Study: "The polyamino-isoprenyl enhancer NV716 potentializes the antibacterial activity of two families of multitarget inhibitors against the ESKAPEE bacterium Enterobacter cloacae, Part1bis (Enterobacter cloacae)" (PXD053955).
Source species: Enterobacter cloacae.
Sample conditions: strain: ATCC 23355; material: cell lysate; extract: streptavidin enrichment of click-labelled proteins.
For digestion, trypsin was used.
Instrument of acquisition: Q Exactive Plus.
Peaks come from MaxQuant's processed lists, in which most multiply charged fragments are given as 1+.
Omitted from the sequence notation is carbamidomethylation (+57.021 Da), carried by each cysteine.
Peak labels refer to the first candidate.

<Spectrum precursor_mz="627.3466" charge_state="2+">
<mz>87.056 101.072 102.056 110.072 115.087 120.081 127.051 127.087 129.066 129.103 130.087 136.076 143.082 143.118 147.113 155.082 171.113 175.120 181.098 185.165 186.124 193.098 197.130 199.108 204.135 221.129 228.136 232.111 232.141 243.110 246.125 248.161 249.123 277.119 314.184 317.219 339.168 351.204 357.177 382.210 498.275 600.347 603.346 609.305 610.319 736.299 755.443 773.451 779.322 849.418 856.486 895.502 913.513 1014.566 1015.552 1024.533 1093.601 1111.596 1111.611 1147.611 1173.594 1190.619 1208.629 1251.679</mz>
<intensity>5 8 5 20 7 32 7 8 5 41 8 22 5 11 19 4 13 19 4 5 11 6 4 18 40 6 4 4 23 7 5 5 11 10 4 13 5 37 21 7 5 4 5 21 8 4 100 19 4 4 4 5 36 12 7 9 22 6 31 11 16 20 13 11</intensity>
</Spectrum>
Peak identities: 175.120 (y1); 232.141 (y2); 755.443 (y7); 856.486 (y8); 913.513 (y9); 1014.566 (y10); 1111.611 (y11); 143.082 (b2); 895.502 (y9-H2O); 1093.601 (y11-H2O); 115.087 (a2); 357.177 (int(PTGT))
Leading candidate: AAPTGTPVLVN[Deamidated]GR - 0.95
Modifications: deamidation on N11
Precursor mass error: +0.9 ppm
Backbone bonds with an ion: 7 of 12
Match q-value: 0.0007
Order taken from the database: P7-N11